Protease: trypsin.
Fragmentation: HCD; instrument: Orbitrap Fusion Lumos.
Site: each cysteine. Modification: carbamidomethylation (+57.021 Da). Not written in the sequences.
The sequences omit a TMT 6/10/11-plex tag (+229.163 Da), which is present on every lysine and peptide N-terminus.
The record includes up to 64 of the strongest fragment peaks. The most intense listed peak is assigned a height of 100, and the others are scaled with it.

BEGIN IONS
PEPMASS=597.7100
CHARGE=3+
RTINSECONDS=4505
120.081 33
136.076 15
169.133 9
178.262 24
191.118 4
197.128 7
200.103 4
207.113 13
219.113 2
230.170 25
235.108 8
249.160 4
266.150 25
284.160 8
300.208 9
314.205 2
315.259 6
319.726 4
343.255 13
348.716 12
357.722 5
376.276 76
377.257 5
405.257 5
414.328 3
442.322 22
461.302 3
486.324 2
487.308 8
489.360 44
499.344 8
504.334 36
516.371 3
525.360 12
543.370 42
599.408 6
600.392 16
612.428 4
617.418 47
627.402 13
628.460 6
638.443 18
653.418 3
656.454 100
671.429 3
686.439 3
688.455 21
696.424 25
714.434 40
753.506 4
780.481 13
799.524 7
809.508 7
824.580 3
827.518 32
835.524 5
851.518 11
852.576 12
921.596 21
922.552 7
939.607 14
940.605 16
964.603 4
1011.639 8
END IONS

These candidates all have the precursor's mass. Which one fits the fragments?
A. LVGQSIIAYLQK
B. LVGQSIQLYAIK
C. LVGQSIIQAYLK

LVGQSIIAYLQK, candidate A. For the b and y ions, the match counts are 14 for A, 9 for B and 11 for C.

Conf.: 99%
Marked peaks: 136.076 is immonium Y, 207.113 is AY-CO internal, 230.170 is tag ion, 235.108 is AY internal, 314.205 is SII internal, 315.259 is a1, 343.255 is b1, 376.276 is y1, 414.328 is a2, 442.322 is b2, 486.324 is y2-H2O, 487.308 is y2-NH3, 499.344 is b3, 504.334 is y2, 599.408 is y3-H2O, 600.392 is y3-NH3, 617.418 is y3, 627.402 is b4, 686.439 is a5, 696.424 is b5-H2O, 714.434 is b5, 780.481 is y4, 799.524 is a6, 809.508 is b6-H2O, 827.518 is b6, 851.518 is y5, 940.605 is b7, 964.603 is y6, 1011.639 is b8